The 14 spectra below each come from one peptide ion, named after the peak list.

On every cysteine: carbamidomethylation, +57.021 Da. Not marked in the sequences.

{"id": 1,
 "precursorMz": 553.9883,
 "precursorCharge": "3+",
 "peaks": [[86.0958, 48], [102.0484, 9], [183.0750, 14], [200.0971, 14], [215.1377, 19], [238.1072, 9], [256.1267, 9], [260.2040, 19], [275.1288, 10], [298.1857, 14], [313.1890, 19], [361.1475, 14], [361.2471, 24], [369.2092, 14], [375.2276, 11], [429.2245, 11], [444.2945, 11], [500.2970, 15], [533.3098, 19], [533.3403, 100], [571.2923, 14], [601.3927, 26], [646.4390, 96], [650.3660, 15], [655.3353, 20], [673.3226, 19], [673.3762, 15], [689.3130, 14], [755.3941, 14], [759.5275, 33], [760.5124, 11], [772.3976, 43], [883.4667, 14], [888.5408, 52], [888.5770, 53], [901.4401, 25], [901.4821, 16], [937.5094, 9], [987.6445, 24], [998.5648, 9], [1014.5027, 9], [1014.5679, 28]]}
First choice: AQICSLVELLATTLK (0.90)
Peak assignments: immonium L/I 86.0958, b2-NH3 183.0750, b3 313.1890, y3 361.2471, b6-H2O 655.3353, b6 673.3226, b7 772.3976, y8 888.5408, b8 901.4401

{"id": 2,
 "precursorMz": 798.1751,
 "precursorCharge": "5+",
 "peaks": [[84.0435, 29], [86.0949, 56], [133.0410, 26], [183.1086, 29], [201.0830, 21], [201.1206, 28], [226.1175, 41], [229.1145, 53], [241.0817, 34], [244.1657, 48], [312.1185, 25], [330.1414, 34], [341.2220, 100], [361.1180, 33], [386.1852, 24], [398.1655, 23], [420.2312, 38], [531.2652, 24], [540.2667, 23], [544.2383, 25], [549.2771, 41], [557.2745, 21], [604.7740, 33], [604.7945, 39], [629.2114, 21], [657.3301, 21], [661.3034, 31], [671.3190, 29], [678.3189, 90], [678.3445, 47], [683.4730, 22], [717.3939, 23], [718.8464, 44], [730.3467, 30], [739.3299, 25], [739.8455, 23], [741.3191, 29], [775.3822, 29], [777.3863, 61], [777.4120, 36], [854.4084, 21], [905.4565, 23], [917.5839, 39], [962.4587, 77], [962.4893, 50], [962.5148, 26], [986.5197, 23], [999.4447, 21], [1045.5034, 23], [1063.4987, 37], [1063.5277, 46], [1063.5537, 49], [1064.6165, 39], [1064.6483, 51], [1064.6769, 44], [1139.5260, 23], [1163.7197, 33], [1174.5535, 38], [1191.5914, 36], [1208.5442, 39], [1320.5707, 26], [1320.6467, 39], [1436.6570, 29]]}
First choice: LDPQLQLHCSDEISSLCAEEAAAQEQTGQVEECLK (0.90)
Peak assignments: immonium L/I 86.0949, a2 201.1206, b2 229.1145, int CAE 361.1180, y3 420.2312, y4-H2O 531.2652, y4 549.2771, y5-NH3 661.3034, y5 678.3189, b6-NH3 678.3445, b12^2 718.8464, b13^2 775.3822, y6 777.3863, y7 905.4565, y8 962.4587, y9-H2O 1045.5034, y9 1063.4987, b10-H2O 1174.5535, y10 1191.5914, b12 1436.6570

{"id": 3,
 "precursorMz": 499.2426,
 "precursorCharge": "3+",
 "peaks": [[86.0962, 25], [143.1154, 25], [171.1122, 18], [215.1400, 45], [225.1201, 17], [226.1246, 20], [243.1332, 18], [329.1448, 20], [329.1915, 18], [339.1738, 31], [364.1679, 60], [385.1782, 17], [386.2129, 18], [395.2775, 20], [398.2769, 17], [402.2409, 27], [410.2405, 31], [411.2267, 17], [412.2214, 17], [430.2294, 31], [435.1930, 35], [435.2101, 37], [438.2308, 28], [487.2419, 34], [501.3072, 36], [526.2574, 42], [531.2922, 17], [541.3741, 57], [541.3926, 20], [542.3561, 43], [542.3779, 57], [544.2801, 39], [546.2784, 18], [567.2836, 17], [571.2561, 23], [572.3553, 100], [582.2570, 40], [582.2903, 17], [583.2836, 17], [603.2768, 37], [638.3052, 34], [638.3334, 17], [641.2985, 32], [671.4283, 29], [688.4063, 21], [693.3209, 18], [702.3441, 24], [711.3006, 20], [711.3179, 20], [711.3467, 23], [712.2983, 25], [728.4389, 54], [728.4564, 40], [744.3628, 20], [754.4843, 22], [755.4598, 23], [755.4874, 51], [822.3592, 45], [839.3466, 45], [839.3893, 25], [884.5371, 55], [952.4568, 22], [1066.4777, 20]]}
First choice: AVTSANIQEFAGCK (0.90)
Peak assignments: immonium L/I 86.0962, a2 143.1154, b2 171.1122, y3 364.1679, b5-H2O 412.2214, b5 430.2294, y4 435.2101, b6-H2O 526.2574, b6 544.2801, y6 711.3179, y7-NH3 822.3592, y8 952.4568, y9 1066.4777

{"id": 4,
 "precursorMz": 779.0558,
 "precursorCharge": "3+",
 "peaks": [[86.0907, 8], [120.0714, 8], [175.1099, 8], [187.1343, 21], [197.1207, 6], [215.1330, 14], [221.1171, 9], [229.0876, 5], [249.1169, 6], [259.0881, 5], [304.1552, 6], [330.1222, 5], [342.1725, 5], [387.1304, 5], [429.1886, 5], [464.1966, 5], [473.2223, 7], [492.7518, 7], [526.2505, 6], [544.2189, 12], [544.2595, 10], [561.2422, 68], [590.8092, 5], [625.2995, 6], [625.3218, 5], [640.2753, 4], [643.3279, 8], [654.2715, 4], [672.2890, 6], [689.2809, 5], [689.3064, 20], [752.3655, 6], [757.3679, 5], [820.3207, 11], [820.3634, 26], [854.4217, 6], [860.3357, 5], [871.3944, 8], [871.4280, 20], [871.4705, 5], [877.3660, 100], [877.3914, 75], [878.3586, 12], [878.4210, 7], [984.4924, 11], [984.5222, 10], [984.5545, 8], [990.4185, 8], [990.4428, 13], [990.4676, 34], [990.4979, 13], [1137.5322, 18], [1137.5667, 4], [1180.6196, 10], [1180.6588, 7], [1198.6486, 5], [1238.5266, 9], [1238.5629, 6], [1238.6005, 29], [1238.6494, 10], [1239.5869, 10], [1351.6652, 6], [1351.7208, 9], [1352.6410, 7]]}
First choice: TLEEAVNNIITFLGMQPCER (0.99)
Peak assignments: int PCE 387.1304, y3 464.1966, b4 473.2223, b5-H2O 526.2505, y4-NH3 544.2189, b5 544.2595, y4 561.2422, b6-H2O 625.3218, b6 643.3279, y5-NH3 672.2890, y5 689.3064, b7 757.3679, y7-NH3 860.3357, b8 871.4280, y7 877.3660, b9 984.4924, y8 990.4428, y9 1137.5322, b11-H2O 1180.6196, b11 1198.6486, y10 1238.5629, y11 1351.6652

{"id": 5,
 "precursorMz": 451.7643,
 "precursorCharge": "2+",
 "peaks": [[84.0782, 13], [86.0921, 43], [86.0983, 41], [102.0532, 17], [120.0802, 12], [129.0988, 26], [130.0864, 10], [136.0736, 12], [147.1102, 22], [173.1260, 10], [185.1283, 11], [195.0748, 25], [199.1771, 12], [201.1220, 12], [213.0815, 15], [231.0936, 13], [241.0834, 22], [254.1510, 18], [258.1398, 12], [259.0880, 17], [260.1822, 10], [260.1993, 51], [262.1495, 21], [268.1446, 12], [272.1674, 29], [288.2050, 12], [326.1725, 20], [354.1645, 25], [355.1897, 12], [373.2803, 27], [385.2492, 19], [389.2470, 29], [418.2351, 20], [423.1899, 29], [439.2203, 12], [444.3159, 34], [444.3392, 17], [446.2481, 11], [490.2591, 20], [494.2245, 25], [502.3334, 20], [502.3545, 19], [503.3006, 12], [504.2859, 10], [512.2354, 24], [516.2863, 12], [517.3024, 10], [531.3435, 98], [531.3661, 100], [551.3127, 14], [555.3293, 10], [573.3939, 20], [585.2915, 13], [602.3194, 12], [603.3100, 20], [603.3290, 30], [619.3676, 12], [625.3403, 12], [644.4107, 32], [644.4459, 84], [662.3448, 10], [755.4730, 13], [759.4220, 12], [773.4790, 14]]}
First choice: EELSAILK (0.99)
Peak assignments: immonium L/I 86.0983, a1 102.0532, y1-NH3 130.0864, y1 147.1102, a2 231.0936, b2-H2O 241.0834, b2 259.0880, y2 260.1993, b3-H2O 354.1645, y3 373.2803, y4 444.3159, b5-H2O 512.2354, y5 531.3435, y6 644.4459, y7-H2O 755.4730, y7 773.4790

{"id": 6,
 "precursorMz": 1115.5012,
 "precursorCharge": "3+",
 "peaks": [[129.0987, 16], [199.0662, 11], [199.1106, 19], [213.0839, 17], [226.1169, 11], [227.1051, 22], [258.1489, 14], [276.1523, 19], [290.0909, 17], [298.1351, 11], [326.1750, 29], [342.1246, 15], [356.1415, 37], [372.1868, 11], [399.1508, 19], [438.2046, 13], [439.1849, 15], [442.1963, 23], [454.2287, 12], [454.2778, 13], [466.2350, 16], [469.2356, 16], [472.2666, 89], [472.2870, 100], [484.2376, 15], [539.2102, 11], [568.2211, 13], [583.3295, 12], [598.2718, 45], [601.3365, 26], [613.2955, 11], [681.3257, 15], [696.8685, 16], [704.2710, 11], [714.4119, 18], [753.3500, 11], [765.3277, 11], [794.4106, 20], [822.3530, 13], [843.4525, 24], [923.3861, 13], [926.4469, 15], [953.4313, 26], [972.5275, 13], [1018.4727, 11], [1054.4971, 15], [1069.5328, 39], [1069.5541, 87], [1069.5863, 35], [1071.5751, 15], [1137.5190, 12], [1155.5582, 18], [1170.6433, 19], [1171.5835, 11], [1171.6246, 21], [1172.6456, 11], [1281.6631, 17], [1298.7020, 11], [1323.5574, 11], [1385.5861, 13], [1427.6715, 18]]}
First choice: GPAESPDEGITTTEGEGECEQTPEELEPVEK (0.90)
Peak assignments: b3 226.1169, y2-H2O 258.1489, y2 276.1523, b5 442.1963, y4 472.2666, y6 714.4119, y7 843.4525, b10 953.4313, y9 1069.5328, b12-H2O 1137.5190, b14 1385.5861, y12 1427.6715

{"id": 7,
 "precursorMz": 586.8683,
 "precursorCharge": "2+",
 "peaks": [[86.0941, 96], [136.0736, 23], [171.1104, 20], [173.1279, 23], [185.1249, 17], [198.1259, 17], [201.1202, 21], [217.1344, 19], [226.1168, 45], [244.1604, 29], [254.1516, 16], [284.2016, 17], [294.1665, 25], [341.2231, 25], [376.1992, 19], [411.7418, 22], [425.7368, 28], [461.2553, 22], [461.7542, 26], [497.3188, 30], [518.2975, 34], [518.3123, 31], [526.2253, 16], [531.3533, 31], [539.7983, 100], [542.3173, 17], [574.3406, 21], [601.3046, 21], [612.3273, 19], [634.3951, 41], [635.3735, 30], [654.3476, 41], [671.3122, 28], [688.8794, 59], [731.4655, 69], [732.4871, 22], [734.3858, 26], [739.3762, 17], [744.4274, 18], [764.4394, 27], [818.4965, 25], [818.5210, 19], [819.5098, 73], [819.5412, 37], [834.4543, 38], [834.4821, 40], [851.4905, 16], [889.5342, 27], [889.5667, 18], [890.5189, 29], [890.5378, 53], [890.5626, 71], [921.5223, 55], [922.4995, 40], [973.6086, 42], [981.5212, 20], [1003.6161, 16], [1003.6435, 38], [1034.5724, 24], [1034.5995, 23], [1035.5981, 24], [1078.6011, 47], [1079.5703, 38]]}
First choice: GIIASSIGTILK (0.90)
Peak assignments: immonium L/I 86.0941, b2 171.1104, b3 284.2016, y5 531.3533, y7 731.4655, y8 818.4965, y9 889.5342

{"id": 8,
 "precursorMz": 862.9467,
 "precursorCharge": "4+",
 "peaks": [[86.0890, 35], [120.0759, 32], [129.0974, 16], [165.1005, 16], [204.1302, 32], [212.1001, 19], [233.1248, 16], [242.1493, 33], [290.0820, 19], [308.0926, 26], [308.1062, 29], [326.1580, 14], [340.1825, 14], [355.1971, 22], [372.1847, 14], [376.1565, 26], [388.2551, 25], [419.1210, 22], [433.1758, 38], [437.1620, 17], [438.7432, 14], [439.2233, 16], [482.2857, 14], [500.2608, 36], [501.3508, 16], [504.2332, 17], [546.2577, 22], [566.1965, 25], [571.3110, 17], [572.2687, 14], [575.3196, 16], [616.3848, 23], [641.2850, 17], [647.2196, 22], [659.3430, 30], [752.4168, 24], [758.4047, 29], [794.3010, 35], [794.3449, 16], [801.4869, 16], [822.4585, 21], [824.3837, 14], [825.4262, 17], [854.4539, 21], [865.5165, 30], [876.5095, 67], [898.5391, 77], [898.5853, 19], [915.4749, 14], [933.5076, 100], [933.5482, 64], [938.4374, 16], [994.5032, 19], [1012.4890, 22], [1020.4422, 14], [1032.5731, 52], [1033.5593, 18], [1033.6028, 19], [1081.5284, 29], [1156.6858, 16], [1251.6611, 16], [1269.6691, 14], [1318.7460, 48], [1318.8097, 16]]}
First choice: FCEELDPEKPSDSLSASLGLQLVGPYDILAGK (0.90)
Peak assignments: y2 204.1302, int LAG 242.1493, b2 308.1062, int PEK 355.1971, y4 388.2551, int CEE 419.1210, y8^2 438.7432, b4 566.1965, b6 794.3010, y16^2 822.4585, y9 933.5076, y10 1032.5731

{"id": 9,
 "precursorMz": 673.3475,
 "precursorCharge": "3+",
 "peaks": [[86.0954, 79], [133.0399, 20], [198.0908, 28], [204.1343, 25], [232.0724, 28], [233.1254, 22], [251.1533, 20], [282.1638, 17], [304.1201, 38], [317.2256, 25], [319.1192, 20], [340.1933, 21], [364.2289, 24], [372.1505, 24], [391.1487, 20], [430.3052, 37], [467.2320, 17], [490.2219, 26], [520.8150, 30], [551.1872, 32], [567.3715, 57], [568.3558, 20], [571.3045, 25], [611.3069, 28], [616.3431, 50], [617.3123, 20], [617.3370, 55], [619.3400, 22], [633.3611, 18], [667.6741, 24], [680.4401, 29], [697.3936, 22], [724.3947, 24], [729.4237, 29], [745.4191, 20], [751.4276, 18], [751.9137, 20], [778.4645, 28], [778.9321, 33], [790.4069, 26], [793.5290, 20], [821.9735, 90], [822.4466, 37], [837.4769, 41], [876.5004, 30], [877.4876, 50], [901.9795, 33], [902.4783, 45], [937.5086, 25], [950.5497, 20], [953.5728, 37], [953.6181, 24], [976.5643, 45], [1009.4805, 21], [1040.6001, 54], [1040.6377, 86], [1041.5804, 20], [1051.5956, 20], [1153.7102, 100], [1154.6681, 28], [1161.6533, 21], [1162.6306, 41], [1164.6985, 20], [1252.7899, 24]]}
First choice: GSACSSTDVLSCILHLLGK (0.90)
Peak assignments: immonium L/I 86.0954, b3-H2O 198.0908, y2 204.1343, y3 317.2256, y4 430.3052, y5 567.3715, precursor-NH3^3 667.6741, y6 680.4401, y7 793.5290, y16^2 901.9795, y16^2 isotope 902.4783, y8 953.5728, y9 1040.6001

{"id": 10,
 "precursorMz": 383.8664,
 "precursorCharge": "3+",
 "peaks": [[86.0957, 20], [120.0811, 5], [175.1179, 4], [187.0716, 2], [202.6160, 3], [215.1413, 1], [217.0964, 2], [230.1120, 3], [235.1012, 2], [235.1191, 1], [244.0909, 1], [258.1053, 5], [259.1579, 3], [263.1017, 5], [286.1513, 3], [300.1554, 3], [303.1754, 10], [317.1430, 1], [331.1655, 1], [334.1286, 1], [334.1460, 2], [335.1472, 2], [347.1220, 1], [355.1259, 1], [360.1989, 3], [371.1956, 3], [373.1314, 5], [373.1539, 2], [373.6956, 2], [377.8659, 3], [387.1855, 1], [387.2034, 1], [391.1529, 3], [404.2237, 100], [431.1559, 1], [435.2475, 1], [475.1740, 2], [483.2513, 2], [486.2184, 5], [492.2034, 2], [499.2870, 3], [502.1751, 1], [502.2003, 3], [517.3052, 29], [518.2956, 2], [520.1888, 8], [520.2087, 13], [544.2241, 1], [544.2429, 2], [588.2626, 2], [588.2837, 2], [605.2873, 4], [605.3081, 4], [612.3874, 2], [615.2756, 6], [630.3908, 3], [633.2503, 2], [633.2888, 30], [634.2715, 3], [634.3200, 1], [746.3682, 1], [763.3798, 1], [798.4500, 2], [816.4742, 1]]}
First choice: FDAGELITQR (0.99)
Peak assignments: immonium L/I 86.0957, immonium F 120.0811, y1 175.1179, int DA 187.0716, y3^2 202.6160, int TQ 230.1120, int DAG 244.0909, int AGE 258.1053, y4^2 259.1579, b2 263.1017, y2-NH3 286.1513, int GEL 300.1554, y2 303.1754, int DAGE 373.1314, b4-H2O 373.1539, precursor-H2O^3 377.8659, y3-NH3 387.2034, y3 404.2237, y8-H2O^2 435.2475, a5 492.2034, y4 517.3052, b5 520.2087, a6 605.2873, y5-H2O 612.3874, b6-H2O 615.2756, y5 630.3908, b6 633.2888, b7 746.3682, y7-H2O 798.4500

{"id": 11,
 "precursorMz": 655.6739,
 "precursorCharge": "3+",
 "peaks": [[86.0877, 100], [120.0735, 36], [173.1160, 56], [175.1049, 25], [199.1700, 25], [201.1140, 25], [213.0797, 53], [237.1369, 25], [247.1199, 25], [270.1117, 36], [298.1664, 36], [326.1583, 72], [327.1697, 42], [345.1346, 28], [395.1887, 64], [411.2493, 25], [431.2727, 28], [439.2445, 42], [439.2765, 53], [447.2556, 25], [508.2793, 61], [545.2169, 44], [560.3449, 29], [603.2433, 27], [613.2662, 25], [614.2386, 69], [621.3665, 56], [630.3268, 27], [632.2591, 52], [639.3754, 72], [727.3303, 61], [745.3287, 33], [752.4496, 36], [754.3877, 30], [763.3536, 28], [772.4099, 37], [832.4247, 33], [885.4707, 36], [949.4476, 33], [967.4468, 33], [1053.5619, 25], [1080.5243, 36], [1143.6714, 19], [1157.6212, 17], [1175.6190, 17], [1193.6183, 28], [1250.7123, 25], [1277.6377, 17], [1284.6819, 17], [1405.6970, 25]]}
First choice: SSTDTASIFGIIPDIISLD (0.90)
Peak assignments: y4 447.2556, b7-H2O 632.2591, b8 763.3536, y7 772.4099, b10 967.4468, b11 1080.5243, b12-H2O 1175.6190, b12 1193.6183, b14 1405.6970

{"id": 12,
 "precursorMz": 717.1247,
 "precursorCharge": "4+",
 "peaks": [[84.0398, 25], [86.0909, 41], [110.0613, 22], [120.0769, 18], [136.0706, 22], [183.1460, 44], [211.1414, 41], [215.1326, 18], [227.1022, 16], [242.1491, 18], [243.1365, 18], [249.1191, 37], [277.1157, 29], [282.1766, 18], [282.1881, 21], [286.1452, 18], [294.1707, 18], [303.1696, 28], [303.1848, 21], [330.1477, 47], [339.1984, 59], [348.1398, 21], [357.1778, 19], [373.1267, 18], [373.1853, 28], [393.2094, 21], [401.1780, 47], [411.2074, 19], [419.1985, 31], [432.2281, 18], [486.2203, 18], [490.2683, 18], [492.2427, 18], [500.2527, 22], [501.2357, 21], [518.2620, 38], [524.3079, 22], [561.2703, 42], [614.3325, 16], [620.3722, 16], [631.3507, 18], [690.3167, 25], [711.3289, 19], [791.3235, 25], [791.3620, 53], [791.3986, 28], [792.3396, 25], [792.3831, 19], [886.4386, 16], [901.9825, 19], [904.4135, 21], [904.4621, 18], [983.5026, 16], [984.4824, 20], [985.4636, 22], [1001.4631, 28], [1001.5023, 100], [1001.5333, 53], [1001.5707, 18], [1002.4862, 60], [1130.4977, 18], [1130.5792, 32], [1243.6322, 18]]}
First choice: EFAAVLQDEPLQPLALEPLTEEEQR (0.90)
Peak assignments: y2 303.1848, b3-H2O 330.1477, b4 419.1985, y3 432.2281, a5 490.2683, y8-H2O^2 492.2427, b5-H2O 500.2527, b5 518.2620, y4 561.2703, b6 631.3507, y5 690.3167, y6 791.3620, y7-H2O 886.4386, y7 904.4621, y8-H2O 983.5026, y8-NH3 984.4824, b9-H2O 985.4636, y8 1001.5023, y10 1243.6322

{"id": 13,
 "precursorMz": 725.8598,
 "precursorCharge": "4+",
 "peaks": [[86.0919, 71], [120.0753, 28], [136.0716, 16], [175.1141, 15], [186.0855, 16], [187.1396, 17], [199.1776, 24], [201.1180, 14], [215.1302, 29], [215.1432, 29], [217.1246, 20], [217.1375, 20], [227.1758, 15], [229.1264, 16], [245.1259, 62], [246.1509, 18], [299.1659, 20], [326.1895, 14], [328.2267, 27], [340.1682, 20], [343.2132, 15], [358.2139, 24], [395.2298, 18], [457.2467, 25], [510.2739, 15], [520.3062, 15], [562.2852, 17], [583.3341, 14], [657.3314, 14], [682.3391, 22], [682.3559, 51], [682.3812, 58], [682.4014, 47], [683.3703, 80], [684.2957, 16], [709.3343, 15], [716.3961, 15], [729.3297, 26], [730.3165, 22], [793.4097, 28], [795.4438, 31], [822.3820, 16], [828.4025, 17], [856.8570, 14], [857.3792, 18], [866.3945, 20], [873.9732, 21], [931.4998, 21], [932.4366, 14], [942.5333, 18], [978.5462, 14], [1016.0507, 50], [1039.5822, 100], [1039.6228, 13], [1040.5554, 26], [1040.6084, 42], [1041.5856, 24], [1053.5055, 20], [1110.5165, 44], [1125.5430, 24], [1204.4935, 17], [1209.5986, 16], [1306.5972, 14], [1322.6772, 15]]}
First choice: QGLLDAYHDGACCSLSIPFIPQNPAR (0.90)
Peak assignments: immonium Y 136.0716, y1 175.1141, b2 186.0855, y4^2 229.1264, y2 246.1509, b3 299.1659, y3 343.2132, b4-NH3 395.2298, y4 457.2467, y6 682.3559, y7 795.4438, y8 942.5333, y9 1039.5822

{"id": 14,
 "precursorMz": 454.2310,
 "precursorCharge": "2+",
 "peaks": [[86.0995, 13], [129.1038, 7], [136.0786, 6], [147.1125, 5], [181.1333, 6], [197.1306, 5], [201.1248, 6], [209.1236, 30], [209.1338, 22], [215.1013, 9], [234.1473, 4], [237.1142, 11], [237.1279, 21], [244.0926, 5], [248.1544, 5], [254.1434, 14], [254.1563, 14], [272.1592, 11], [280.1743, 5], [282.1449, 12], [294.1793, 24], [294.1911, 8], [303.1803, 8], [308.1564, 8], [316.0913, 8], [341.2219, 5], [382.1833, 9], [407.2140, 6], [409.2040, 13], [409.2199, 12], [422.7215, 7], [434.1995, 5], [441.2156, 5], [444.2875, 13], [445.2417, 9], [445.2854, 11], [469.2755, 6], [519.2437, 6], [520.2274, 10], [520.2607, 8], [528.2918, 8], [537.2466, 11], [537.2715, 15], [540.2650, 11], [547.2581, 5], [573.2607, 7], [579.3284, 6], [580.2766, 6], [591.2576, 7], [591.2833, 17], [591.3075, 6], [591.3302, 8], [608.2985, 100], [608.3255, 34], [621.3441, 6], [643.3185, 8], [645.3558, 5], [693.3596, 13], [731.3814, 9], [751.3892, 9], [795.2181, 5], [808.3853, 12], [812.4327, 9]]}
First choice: VDLCSVSK (0.90)
Peak assignments: y1-H2O 129.1038, y1 147.1125, b2 215.1013, y2 234.1473, y5 580.2766, y6 693.3596, y7 808.3853

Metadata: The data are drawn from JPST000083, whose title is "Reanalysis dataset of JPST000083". The biological material was derived from Homo sapiens. iPSC protein digest analysed without prefractionation on a two-meter monolithic silica C18 capillary column coupled to a TripleTOF 5600; data searched with ProteinPilot, X!Tandem and Comet against UniProt/Swiss-Prot human. The peptides result from digestion with trypsin. These spectra were measured on TripleTOF 5600.